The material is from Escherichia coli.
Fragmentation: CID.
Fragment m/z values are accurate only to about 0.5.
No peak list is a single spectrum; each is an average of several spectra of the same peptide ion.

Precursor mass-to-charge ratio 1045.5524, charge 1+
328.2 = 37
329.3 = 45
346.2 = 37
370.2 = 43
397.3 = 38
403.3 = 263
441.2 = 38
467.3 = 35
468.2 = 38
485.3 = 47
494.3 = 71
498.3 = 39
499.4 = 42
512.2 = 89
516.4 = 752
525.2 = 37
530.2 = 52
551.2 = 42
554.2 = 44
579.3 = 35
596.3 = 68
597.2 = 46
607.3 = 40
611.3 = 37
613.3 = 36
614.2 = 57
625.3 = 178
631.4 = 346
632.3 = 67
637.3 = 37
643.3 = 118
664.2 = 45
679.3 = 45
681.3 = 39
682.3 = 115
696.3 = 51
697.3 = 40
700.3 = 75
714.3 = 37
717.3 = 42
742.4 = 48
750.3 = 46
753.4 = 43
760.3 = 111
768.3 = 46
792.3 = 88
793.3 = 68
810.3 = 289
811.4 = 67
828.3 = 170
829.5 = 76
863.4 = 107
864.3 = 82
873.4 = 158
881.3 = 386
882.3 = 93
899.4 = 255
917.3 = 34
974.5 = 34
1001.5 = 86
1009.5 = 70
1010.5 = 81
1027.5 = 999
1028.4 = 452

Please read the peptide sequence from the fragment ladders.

The uncharged mass of the precursor at m/z 1045.5524 (1+) is 1044.545 Da.

Beginning at water plus a proton (19.018), read the y ions from the C-terminus:
y? 403.3: +384.3 = a gap that this step does not resolve
y? 516.4: +113.1 = L/I
y? 631.4: +115.0 = D
y? 760.3: +128.9 = E
y? 873.4: +113.1 = L/I
Subtracting the last y ion from MH+: 172.2 = a gap consistent with A + T, or D + G

With a proton (1.007) as the starting point, the b ladder from the N-terminus reads:
b? 643.3: +642.3 = a gap that this step does not resolve
b? 828.3: +185.0 = a gap consistent with A + N, or G + K/Q
b? 899.4: +71.1 = A
Spacing between the final b ion and MH+ minus water: 128.1 = K/Q

Together the steps give [172.2 Da]LEDL[185.0 Da]A(K/Q), with each open stretch written as its mass. L stands for leucine or isoleucine, which have the same mass.

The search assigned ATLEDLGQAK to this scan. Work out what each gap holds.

AT accounts for the 172.2 gap (calc. 172.085).
GQ accounts for the 185.0 gap (calc. 185.080).
Calculated mass 1044.545 Da; observed 1044.545 Da.

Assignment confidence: 99%
Annotation: precursor-H2O (1027.5); y5 (516.4); b9-H2O (881.3); y6 (631.4); b8-H2O (810.3); y4 (403.3); b9 (899.4); b6-H2O (625.3); b8 (828.3); y8 (873.4); b6 (643.3); b7-H2O (682.3); y7 (760.3); b9-H2O isotope (882.3); b5-H2O (512.2); b8-H2O isotope (811.4); y6 isotope (632.3)